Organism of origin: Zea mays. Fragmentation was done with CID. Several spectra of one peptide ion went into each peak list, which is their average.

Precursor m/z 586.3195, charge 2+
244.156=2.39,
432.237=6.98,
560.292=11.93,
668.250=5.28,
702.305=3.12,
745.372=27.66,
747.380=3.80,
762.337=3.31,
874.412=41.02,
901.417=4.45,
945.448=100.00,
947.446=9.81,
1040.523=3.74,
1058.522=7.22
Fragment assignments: 244.156 y2 +PK, 432.237 y4 +ST, 560.292 y5 +Q, 745.372 y7 +NA, 874.412 y8 +E, 945.448 y9 +A, 1058.522 y10 +L, 1040.523 y10-H2O
Suggested sequence: ILAENAQSTPK [confident]
Elemental formula: C50H86N14O18 | Backbone bonds with an ion: 7 of 10